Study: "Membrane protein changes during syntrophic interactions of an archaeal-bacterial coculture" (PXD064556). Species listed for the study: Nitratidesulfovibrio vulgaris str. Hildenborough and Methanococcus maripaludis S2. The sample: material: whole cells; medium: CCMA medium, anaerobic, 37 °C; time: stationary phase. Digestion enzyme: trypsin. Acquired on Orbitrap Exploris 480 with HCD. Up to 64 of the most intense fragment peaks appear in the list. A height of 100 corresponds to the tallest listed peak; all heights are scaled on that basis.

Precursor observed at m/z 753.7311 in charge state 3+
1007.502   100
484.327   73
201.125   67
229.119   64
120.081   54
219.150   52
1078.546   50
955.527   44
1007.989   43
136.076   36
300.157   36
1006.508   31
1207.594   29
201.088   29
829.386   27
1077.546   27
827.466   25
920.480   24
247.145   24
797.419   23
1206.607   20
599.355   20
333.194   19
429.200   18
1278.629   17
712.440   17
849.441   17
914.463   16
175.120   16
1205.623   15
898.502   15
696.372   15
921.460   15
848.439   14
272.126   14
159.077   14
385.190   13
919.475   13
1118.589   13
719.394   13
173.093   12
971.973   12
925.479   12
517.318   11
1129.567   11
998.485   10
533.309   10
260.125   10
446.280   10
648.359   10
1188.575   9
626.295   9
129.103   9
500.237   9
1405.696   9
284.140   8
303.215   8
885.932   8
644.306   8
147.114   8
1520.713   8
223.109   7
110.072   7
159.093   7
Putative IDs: {"SATPWTPLSISYGADLDPVIR": 0.99}
Molecular formula: C103H159N25O32
Monoisotopic mass: 2258.1583 Da
Precursor mass error: +5.8 ppm
Matched intensity: 24%
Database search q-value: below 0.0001
Source protein: Ferrous iron transport protein B (feoB, Q728N2)
Position in protein: 168-188
Organism: Nitratidesulfovibrio vulgaris
Peak annotations:
136.076: imm Y
159.077: b2
159.093: imm W
175.120: y1
260.125: b3
385.190: int TPW
484.327: y4
599.355: y5
626.295: b6-H2O
644.306: b6
712.440: y6
827.466: y7
898.502: y8
955.527: y9
1118.589: y10
1205.623: y11
Further peaks fit a co-eluting peptide: DLAEASAEAMALWK (2+), giving y1 147.114, b2 229.119, b3 300.157, y2 333.194, b4 429.200, y3 446.280, b5 500.237, y4 517.318, y5 648.359, y6 719.394, y7 848.439, y8 919.475, y9 1006.508, y10 1077.546